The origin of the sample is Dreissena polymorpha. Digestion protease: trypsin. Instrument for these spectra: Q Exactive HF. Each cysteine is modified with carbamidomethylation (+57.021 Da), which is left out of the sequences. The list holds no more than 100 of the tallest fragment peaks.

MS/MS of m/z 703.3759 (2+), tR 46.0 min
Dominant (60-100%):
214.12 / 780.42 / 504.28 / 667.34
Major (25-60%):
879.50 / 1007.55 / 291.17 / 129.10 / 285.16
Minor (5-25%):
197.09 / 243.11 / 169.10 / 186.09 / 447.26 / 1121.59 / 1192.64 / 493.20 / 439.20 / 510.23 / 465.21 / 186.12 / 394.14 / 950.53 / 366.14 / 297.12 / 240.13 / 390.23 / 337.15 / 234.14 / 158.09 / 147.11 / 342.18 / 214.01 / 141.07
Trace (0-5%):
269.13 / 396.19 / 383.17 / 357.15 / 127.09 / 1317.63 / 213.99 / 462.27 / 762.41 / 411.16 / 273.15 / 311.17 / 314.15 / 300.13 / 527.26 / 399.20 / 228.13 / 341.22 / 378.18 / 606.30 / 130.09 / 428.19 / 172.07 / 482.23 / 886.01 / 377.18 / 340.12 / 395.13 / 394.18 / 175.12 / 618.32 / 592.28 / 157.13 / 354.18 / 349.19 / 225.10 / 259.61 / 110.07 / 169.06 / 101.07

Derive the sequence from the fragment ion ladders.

The precursor m/z of 703.3759 at charge 2+ translates to a neutral mass of 1404.737 Da.

The y series goes from the C-terminus, and its starting value is water plus a proton (19.018):
y1 147.11: +128.09 = K
y2 234.14: +87.03 = S
y3 291.17: +57.03 = G
y4 390.23: +99.06 = V
y5 447.26: +57.03 = G
y6 504.28: +57.02 = G
y7 667.34: +163.06 = Y
y8 780.42: +113.08 = L/I
y9 879.50: +99.08 = V
y10 950.53: +71.03 = A
y11 1007.55: +57.02 = G
y12 1121.59: +114.04 = N
y13 1192.64: +71.05 = A
Going from the last y ion to the whole peptide (MH+): 213.10 = a gap that may be G + R, or N + V (this step gives no order)

b-ion series, N-terminus onward, starting at 1.007 (a proton):
b2 214.12: +213.11 = a gap that may be G + R, or N + V (this step gives no order)
b3 285.16: +71.04 = A
b4 399.20: +114.04 = N
b 527.26: +128.06 = a gap that may be Q, or A + G (this step gives no order)

That gives [213.11]ANGAVLYGGVGSK; these steps do not settle the rest. Each L may be isoleucine.

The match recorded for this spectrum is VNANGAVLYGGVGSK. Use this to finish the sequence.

- VN: calculated 213.111, observed 213.11
Its calculated mass is 1404.736 Da, and the precursor gives 1404.737.

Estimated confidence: 0.99
Ions assigned: 129.10 (y1-H2O) | 130.09 (y1-NH3) | 147.11 (y1) | 158.09 (internal NA-CO) | 172.07 (internal NG) | 186.09 (internal NA) | 186.12 (a2) | 197.09 (b2-NH3) | 214.12 (b2) | 228.13 (internal GAV) | 234.14 (y2) | 243.11 (internal ANG) | 273.15 (y3-H2O) | 285.16 (b3) | 291.17 (y3) | 300.13 (internal NAN) | 314.15 (internal ANGA) | 341.22 (internal GAVL) | 342.18 (internal NGAV) | 357.15 (internal NANG) | 377.18 (internal YGGV) | 390.23 (y4) | 399.20 (b4) | 447.26 (y5) | 504.28 (y6) | 510.23 (b6-NH3) | 527.26 (b6) | 667.34 (y7) | 762.41 (y8-H2O) | 780.42 (y8) | 879.50 (y9) | 950.53 (y10) | 1007.55 (y11) | 1121.59 (y12) | 1192.64 (y13)